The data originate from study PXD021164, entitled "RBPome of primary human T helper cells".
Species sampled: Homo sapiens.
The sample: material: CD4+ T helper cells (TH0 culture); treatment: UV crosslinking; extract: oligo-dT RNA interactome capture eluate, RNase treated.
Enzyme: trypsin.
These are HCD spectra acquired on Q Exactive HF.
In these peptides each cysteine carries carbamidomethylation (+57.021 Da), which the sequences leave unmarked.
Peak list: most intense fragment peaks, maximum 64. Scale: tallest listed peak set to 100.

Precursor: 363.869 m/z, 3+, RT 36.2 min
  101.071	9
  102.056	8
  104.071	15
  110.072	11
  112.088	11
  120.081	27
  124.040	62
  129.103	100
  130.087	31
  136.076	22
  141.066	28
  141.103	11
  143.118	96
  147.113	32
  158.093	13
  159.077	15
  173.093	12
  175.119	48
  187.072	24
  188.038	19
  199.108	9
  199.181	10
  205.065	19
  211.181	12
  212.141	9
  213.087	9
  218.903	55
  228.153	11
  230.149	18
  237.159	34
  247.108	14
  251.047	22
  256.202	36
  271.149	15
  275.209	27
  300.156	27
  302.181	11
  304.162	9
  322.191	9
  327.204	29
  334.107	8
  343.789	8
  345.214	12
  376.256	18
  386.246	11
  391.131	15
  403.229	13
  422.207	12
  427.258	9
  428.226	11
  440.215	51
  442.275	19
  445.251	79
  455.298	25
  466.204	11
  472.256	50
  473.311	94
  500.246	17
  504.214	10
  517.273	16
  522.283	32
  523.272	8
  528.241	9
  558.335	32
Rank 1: GM(+15.99)GELLPTKK (0.99)
Cleavages seen: 7 of 9; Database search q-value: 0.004; From protein: Pumilio homolog 2 (PUM2, Q8TB72); Location: 14-23; Taxon: Homo sapiens; Observed mass: 1088.585 Da; Order not shown by the fragments: G1-M2, G3-E4
Fragment assignments:
  129.103 y1-18
  473.311 y4
  440.215 b5-64
  472.256 b9^2+
  237.159 y4^2+
  147.113 y1
  130.087 y1-17
  327.204 int. PTK
  141.066 b2-64
  275.209 y2
  300.156 int. GEL
  455.298 y4-18
  205.065 b2
  376.256 y3
  391.131 b4
  228.153 y4-18^2+
  504.214 b5
  334.107 int. M(+15.99)GE
  102.056 Imm-E